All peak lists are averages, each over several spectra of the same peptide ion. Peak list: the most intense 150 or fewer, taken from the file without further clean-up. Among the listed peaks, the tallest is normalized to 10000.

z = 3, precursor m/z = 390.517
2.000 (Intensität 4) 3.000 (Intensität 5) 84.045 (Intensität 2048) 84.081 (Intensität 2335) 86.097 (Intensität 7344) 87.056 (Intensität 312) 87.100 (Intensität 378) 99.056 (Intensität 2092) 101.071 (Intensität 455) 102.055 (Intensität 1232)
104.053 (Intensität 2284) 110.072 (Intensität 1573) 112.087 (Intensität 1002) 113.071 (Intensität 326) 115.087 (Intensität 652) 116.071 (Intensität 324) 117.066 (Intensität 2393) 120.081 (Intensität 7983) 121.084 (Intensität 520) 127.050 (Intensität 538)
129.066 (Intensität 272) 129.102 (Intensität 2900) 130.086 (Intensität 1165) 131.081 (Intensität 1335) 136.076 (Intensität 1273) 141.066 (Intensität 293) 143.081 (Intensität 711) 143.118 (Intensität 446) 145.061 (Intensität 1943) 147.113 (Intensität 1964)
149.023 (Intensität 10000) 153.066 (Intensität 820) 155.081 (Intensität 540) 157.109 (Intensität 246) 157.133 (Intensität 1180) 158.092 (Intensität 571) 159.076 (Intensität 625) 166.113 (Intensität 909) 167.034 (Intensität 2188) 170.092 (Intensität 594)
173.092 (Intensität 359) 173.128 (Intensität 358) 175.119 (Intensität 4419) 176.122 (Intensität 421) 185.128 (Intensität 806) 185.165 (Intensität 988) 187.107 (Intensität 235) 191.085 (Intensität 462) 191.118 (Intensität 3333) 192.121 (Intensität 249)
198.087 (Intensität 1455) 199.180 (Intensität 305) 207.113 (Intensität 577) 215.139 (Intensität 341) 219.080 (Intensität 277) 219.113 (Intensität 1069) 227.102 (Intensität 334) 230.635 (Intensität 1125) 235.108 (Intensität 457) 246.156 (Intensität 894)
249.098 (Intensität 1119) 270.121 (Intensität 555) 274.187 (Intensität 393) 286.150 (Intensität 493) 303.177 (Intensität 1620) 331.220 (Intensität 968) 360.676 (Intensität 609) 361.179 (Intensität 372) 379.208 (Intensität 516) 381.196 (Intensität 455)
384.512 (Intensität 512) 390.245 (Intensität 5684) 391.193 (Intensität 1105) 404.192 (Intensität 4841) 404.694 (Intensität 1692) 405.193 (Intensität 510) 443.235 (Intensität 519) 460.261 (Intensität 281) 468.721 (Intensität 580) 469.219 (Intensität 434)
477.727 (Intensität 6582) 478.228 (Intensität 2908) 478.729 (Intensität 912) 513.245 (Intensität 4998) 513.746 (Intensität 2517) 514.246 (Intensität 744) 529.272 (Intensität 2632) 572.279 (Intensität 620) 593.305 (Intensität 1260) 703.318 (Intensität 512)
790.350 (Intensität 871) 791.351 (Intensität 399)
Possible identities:
- GSAFSMEERR 0.99
Mods: none | Elemental formula: C47H76N16O17S | Explained intensity: 54% | Bond coverage: 7 of 9 | Source protein: NAD-dependent malic enzyme (maeA, P26616) | Position in protein: 29-38 | Order taken from the database: G1-S2, M6-E7
Peaks accounted for: y1 175.119; y2 331.220; y2^2 166.113; y3 460.261; y3^2 230.635; y5^2 360.676; y6^2 404.192; y7^2 477.727; y8^2 513.245; b2 145.061; y1-H2O 157.109; y1-NH3 158.092; y3-NH3 443.235; y4-NH3 572.279; y4-H2O^2 286.150; y5-NH3 703.318; y6-NH3 790.350; y7-H2O^2 468.721; b2-H2O 127.050; b3-H2O 198.087; a2 117.066; precursor-H2O^3 384.512; int SA-CO 131.081; int SA-H2O 141.066; int SA 159.076; int SM-CO 191.085; int AF-CO 191.118; int FS-CO 207.113; int SM 219.080; int AF 219.113; int FS 235.108; imm E-H2O 84.045; imm E 102.055; imm M 104.053; imm R-NH3 112.087; imm F 120.081; imm F M+1 121.084; y1 M+1 176.122; int AF-CO M+1 192.121; y5^2 M+1 361.179; y6^2 M+1 404.694; y6^2 M+2 405.193; y7-H2O^2 M+1 469.219; y7^2 M+1 478.228; y7^2 M+2 478.729; y8^2 M+1 513.746; y8^2 M+2 514.246; y6-NH3 M+1 791.351

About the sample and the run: The sample under study is from Escherichia coli. Peptides were fragmented with HCD.